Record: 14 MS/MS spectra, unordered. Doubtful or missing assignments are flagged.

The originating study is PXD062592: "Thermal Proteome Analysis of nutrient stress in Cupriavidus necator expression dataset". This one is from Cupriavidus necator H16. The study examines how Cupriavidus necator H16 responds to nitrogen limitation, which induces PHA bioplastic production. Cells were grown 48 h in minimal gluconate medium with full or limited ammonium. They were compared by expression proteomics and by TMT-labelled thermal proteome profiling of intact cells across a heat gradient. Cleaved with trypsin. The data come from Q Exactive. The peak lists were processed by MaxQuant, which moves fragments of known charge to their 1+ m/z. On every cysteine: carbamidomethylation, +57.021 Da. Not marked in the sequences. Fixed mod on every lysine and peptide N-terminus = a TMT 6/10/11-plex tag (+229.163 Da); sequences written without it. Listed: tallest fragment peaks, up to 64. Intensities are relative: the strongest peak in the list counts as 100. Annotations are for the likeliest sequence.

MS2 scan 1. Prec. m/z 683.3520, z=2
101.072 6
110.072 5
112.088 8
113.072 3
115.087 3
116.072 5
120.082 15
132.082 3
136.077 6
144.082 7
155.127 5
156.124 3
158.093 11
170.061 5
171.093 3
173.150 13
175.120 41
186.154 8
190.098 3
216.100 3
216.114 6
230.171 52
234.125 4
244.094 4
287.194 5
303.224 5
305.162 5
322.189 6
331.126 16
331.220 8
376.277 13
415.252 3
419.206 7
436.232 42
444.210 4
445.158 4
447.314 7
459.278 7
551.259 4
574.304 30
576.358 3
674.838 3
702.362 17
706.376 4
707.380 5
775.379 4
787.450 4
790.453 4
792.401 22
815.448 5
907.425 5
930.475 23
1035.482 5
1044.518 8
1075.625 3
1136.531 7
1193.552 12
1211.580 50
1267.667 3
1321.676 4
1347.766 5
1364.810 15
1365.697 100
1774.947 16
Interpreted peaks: 101.07 -> immonium Q | 112.09 -> immonium R-NH3 | 120.08 -> immonium F | 158.09 -> y1-NH3 | 175.12 -> y1 | 230.17 -> whole tag | 303.22 -> a1 | 305.16 -> y2-NH3 | 322.19 -> y2 | 331.22 -> b1 | 419.21 -> y3-NH3 | 436.23 -> y3 | 459.28 -> b2 | 551.26 -> y4 | 574.30 -> b3 | 674.84 -> p-NH3^2+ | 702.36 -> b4 | 775.38 -> y6-NH3 | 787.45 -> a5 | 792.40 -> y6 | 815.45 -> b5 | 907.43 -> y7 | 930.48 -> b6 | 1035.48 -> y8 | 1044.52 -> b7 | 1365.70 -> p
Assignment: TQDQLDNFR
P(correct): 99%
Modifications: only the fixed ones; Theoretical neutral mass: 1364.6887 Da; Explained intensity: 62%; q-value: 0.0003

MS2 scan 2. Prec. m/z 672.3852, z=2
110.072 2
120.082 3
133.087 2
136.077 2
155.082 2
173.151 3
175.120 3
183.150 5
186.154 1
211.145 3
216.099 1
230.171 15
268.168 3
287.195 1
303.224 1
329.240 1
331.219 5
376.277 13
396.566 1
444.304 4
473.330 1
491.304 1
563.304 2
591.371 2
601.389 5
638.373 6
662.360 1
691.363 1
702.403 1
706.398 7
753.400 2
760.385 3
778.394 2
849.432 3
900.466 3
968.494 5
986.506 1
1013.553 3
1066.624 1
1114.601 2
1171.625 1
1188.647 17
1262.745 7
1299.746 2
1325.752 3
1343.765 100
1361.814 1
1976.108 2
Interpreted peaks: 120.08 -> immonium F | 230.17 -> whole tag | 303.22 -> a1 | 331.22 -> b1 | 376.28 -> y1 | 444.30 -> b2 | 491.30 -> y2 | 591.37 -> b3 | 638.37 -> y3 | 706.40 -> b4 | 753.40 -> y4 | 900.47 -> y5 | 968.49 -> b6 | 1013.55 -> y6 | 1343.77 -> p
Assignment: TLFDFDK
P(correct): 99%
Modifications: only the fixed ones; Theoretical neutral mass: 1342.7538 Da; Explained intensity: 66%; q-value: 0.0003

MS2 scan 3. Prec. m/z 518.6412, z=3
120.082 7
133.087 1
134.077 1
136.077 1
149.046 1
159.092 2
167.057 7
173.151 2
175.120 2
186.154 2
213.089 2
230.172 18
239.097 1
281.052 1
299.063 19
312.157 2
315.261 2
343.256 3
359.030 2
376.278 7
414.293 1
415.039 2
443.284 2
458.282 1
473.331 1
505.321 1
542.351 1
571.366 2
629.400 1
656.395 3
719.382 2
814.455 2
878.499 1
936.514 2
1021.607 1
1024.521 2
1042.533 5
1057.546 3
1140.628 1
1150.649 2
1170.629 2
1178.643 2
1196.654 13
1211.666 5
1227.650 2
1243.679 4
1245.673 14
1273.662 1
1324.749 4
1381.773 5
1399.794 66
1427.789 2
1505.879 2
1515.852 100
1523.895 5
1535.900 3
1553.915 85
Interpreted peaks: no ion series assigned
Assignment: unidentified

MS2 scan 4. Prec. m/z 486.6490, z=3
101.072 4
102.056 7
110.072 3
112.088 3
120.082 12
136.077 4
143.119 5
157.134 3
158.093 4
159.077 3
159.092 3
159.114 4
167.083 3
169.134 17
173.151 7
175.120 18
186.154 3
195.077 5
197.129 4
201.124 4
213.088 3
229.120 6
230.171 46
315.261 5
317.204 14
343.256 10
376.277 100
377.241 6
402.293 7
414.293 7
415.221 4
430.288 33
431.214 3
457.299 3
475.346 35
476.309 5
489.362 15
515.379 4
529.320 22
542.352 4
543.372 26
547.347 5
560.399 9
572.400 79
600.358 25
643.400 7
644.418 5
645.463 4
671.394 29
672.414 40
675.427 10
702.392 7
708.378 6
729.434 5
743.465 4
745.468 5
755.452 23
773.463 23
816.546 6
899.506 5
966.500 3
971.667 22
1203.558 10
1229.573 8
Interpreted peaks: 102.06 -> immonium E | 169.13 -> internal-PV-CO | 197.13 -> internal-PV | 230.17 -> whole tag | 317.20 -> b1 | 376.28 -> y1 | 402.29 -> a2 | 430.29 -> b2 | 475.35 -> y2 | 515.38 -> a3 | 543.37 -> b3 | 572.40 -> y3 | 644.42 -> a4 | 672.41 -> b4 | 745.47 -> a5 | 755.45 -> b5-H2O | 773.46 -> b5
Assignment: SLIETLPVK
P(correct): 99%
Modifications: only the fixed ones; Theoretical neutral mass: 1456.9271 Da; Explained intensity: 57%; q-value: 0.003

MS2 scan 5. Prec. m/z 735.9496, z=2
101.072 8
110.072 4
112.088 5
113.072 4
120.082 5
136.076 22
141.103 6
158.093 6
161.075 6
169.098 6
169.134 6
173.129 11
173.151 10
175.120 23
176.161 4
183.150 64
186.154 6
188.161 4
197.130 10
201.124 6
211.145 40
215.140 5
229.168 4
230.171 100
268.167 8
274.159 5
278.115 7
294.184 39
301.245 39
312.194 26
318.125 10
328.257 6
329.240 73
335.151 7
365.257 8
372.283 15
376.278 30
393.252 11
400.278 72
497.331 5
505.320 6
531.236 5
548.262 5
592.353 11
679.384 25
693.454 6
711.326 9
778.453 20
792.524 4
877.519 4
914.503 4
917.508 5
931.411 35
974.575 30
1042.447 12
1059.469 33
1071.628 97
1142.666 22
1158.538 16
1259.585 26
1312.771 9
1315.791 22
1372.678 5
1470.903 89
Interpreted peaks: 230.17 -> whole tag | 294.18 -> internal-PPV | 301.25 -> a1 | 329.24 -> b1 | 372.28 -> a2 | 376.28 -> y1 | 393.25 -> internal-PPVV | 400.28 -> b2 | 497.33 -> b3 | 505.32 -> y2 | 592.35 -> y3 | 679.38 -> y4 | 693.45 -> b5 | 778.45 -> y5 | 792.52 -> b6 | 877.52 -> y6 | 974.58 -> y7 | 1071.63 -> y8 | 1142.67 -> y9 | 1470.90 -> p
Assignment: VAPPVVSSEK
P(correct): 99%
Modifications: only the fixed ones; Theoretical neutral mass: 1469.8859 Da; Explained intensity: 57%; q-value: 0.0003

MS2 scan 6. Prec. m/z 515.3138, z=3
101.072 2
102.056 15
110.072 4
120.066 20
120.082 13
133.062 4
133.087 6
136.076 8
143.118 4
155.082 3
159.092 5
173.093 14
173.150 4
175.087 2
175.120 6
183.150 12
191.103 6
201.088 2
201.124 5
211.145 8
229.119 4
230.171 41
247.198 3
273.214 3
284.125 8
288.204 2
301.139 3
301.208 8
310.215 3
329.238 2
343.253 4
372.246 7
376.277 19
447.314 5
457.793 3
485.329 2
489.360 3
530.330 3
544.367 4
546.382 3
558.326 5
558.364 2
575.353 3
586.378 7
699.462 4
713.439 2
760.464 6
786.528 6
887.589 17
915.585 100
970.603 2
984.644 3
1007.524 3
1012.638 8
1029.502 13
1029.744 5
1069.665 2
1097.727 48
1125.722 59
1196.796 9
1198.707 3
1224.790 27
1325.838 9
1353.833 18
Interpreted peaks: 102.06 -> y1-H2O | 120.07 -> y1 | 159.09 -> immonium W | 173.09 -> y2-H2O | 183.15 -> internal-PI-CO | 191.10 -> y2 | 201.09 -> internal-EA | 201.12 -> internal-VE-CO | 211.15 -> internal-PI | 229.12 -> internal-VE | 230.17 -> whole tag | 273.21 -> a1 | 301.21 -> b1 | 310.22 -> internal-PIV | 372.25 -> b2 | 530.33 -> a3 | 558.33 -> b3 | 887.59 -> a4 | 915.59 -> b4 | 984.64 -> a5 | 1012.64 -> b5 | 1097.73 -> a6 | 1125.72 -> b6 | 1196.80 -> a7 | 1224.79 -> b7 | 1325.84 -> a8 | 1353.83 -> b8
Assignment: AAWKPIVEAT
P(correct): 99%
Modifications: only the fixed ones; Theoretical neutral mass: 1542.9176 Da; Explained intensity: 72%; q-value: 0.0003

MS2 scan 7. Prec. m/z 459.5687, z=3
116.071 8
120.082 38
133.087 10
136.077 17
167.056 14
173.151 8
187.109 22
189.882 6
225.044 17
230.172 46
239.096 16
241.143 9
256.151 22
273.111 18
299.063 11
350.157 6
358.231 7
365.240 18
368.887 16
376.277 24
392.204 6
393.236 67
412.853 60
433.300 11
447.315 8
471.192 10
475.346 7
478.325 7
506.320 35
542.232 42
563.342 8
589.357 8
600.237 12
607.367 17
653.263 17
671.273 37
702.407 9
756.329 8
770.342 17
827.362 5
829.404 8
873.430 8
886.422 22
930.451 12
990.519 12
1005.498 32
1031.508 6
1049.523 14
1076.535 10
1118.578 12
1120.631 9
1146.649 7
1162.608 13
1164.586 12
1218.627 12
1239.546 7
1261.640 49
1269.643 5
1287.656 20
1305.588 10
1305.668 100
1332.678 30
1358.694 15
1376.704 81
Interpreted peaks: 120.08 -> immonium F | 136.08 -> immonium Y | 187.11 -> y2 | 230.17 -> whole tag | 365.24 -> a1 | 393.24 -> b1 | 478.33 -> a2 | 506.32 -> b2 | 589.36 -> b3-H2O | 607.37 -> b3 | 653.26 -> y6-H2O | 671.27 -> y6 | 770.34 -> y7 | 873.43 -> b5 | 930.45 -> b6 | 1269.64 -> b9-H2O | 1287.66 -> b9 | 1376.70 -> p
Assignment: YLTVEGFLPA, carrying a calcium ion in place of two protons (+37.947 Da) at an undetermined site
P(correct): 90%

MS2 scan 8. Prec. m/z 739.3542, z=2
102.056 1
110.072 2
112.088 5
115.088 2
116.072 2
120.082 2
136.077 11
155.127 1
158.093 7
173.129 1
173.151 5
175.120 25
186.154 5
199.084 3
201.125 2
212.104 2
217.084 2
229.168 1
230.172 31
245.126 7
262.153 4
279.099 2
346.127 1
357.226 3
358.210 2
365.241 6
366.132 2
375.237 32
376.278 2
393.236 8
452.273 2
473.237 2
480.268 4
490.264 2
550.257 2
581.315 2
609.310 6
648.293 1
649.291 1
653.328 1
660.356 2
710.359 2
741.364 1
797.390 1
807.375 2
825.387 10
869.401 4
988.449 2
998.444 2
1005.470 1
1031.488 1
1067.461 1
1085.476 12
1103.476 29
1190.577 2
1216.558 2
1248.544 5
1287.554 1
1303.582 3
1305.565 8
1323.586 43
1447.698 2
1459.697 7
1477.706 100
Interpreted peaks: 102.06 -> immonium E | 112.09 -> immonium R-NH3 | 136.08 -> immonium Y | 158.09 -> y1-NH3 | 173.13 -> internal-LS-CO | 175.12 -> y1 | 201.13 -> internal-LS | 217.08 -> internal-SE | 230.17 -> whole tag | 245.13 -> y2-NH3 | 262.15 -> y2 | 279.10 -> internal-YD | 346.13 -> internal-SEE | 357.23 -> y3-H2O | 358.21 -> y3-NH3 | 365.24 -> a1 | 366.13 -> internal-SYD | 375.24 -> y3 | 393.24 -> b1 | 452.27 -> a2 | 473.24 -> y4-NH3 | 480.27 -> b2 | 490.26 -> y4 | 581.32 -> a3 | 609.31 -> b3 | 653.33 -> y5 | 797.39 -> a5 | 807.38 -> b5-H2O | 825.39 -> b5 | 869.40 -> y7 | 988.45 -> b6 | 998.44 -> y8 | 1067.46 -> y9-H2O | 1085.48 -> y9 | 1103.48 -> b7 | 1216.56 -> b8 | 1303.58 -> b9 | 1477.71 -> p
Assignment: YSEESYDLSR
P(correct): 99%
Modifications: only the fixed ones; Theoretical neutral mass: 1476.6935 Da; Explained intensity: 76%; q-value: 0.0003

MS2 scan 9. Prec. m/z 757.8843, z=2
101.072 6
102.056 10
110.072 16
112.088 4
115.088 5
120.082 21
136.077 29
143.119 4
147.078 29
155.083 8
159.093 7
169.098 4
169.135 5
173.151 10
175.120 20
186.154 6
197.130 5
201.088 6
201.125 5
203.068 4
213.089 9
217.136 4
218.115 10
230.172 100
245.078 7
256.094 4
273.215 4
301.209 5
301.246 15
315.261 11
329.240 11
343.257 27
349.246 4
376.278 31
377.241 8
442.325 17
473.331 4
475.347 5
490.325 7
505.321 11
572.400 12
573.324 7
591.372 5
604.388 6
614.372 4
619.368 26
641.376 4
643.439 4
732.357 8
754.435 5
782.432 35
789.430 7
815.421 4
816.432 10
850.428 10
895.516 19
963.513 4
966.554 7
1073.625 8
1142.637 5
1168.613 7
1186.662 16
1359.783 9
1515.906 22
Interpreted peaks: 101.07 -> immonium Q | 102.06 -> immonium E | 120.08 -> immonium F | 136.08 -> immonium Y | 147.08 -> y1 | 201.09 -> y2-NH3 | 218.12 -> y2 | 230.17 -> whole tag | 349.25 -> a1 | 377.24 -> b1 | 490.33 -> b2 | 591.37 -> a3 | 619.37 -> b3 | 754.44 -> a4 | 782.43 -> b4 | 895.52 -> b5 | 966.55 -> b6 | 1168.61 -> b8
Assignment: FLEYLASDEAQ
P(correct): 99%
Modifications: only the fixed ones; Theoretical neutral mass: 1513.7503 Da; Explained intensity: 45%; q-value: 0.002

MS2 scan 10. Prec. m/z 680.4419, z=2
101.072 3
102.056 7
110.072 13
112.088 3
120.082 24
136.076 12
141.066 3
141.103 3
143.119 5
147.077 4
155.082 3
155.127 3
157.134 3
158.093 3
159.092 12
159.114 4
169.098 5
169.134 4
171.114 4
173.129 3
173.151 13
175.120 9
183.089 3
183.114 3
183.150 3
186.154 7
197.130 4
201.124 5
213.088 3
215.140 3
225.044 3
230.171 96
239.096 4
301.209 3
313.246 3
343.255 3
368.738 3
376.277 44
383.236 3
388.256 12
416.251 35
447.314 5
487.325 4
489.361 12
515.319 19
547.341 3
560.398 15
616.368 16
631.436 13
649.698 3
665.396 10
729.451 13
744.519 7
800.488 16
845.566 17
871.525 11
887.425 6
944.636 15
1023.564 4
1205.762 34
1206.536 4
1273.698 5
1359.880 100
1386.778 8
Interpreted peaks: 159.09 -> immonium W | 230.17 -> whole tag | 376.28 -> y1 | 388.26 -> a1 | 416.25 -> b1 | 487.33 -> a2 | 489.36 -> y2 | 515.32 -> b2 | 560.40 -> y3 | 616.37 -> b3 | 631.44 -> y4 | 729.45 -> b4 | 744.52 -> y5 | 800.49 -> b5 | 845.57 -> y6 | 871.53 -> b6 | 944.64 -> y7 | 1359.88 -> p
Assignment: WVTLAALK
P(correct): 99%
Modifications: only the fixed ones; Theoretical neutral mass: 1358.8692 Da; Explained intensity: 63%; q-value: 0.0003

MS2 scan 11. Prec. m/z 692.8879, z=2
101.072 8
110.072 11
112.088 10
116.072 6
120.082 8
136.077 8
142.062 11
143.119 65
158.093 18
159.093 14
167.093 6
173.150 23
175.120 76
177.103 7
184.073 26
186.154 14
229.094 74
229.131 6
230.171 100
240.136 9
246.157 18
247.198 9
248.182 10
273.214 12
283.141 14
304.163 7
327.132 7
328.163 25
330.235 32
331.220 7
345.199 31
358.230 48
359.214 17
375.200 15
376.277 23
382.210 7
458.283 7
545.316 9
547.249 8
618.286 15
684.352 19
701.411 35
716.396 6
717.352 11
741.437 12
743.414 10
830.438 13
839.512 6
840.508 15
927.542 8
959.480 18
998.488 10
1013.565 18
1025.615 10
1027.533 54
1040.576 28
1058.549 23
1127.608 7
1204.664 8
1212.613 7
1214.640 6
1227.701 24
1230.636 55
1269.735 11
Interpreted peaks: 112.09 -> immonium R-NH3 | 158.09 -> y1-NH3 | 175.12 -> y1 | 230.17 -> whole tag | 304.16 -> y2 | 345.20 -> b1 | 743.41 -> b5 | 927.54 -> b7 | 1040.58 -> y10
Assignment: N[+0.9840]GIVEIAGPER
P(correct): 45%

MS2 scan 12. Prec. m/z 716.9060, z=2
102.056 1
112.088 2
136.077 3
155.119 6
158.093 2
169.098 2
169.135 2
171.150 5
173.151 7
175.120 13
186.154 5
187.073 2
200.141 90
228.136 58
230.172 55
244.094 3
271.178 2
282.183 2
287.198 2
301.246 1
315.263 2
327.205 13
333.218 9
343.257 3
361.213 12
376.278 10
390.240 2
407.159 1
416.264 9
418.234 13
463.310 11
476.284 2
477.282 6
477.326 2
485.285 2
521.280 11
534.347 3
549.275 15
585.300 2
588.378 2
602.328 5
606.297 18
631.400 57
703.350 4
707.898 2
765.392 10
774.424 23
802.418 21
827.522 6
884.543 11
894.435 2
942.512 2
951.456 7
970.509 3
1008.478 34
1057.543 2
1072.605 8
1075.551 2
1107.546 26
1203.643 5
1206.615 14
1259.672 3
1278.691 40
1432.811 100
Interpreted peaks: 230.17 -> whole tag | 333.22 -> a1 | 361.21 -> b1 | 376.28 -> y1 | 390.24 -> a2 | 418.23 -> b2 | 463.31 -> y2 | 521.28 -> a3 | 534.35 -> y3 | 549.28 -> b3 | 606.30 -> b4 | 631.40 -> y4 | 703.35 -> b5 | 707.90 -> p-H2O^2+ | 774.42 -> a6 | 802.42 -> b6 | 827.52 -> y6 | 884.54 -> y7 | 942.51 -> a8 | 970.51 -> b8 | 1057.54 -> b9 | 1072.61 -> y9 | 1432.81 -> p
Assignment: MGMGPVPASK
P(correct): 99%
Modifications: only the fixed ones; Theoretical neutral mass: 1431.7984 Da; Explained intensity: 50%; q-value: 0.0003

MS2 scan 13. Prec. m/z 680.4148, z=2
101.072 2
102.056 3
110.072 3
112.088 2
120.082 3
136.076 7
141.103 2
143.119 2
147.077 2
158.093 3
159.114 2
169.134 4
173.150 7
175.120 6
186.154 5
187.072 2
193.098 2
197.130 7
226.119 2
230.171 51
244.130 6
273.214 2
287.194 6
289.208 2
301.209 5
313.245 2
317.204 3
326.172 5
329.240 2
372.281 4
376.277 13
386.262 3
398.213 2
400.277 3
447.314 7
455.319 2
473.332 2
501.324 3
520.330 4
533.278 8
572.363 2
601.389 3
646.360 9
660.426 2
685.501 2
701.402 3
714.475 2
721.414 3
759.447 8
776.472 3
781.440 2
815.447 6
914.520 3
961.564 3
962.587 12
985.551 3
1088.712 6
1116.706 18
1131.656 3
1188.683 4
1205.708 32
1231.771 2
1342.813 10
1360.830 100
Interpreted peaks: 101.07 -> immonium Q | 102.06 -> immonium E | 147.08 -> y1 | 226.12 -> y2-H2O | 230.17 -> whole tag | 244.13 -> y2 | 289.21 -> a1 | 317.20 -> b1 | 533.28 -> b3 | 601.39 -> y3 | 646.36 -> b4 | 714.48 -> y4 | 759.45 -> b5 | 1088.71 -> a6 | 1116.71 -> b6
Assignment: SSEIIKPQ
P(correct): 85%
Modifications: only the fixed ones; Theoretical neutral mass: 1358.8175 Da; Explained intensity: 28%; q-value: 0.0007

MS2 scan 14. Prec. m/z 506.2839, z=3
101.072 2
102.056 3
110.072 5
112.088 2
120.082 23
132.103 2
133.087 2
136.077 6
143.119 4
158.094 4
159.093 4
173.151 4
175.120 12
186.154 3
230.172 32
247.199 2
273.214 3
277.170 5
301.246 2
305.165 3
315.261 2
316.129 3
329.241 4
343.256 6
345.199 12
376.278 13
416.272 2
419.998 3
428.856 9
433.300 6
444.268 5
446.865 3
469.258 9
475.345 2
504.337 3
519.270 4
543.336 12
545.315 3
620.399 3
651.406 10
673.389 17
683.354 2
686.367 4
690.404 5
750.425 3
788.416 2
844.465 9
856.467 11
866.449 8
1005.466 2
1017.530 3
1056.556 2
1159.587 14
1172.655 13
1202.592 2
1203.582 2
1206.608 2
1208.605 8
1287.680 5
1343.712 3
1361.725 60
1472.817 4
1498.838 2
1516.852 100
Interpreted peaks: 120.08 -> immonium F | 230.17 -> whole tag | 345.20 -> b1 | 376.28 -> y1 | 416.27 -> a2 | 433.30 -> y2 | 444.27 -> b2 | 504.34 -> y3 | 545.32 -> b3 | 651.41 -> y4 | 788.42 -> y5 | 866.45 -> b6 | 1056.56 -> y8-NH3 | 1172.66 -> y9 | 1516.85 -> p
Assignment: DVTLADFAGK, carrying a sodium ion in place of a proton (+21.982 Da) at an undetermined site
P(correct): 90%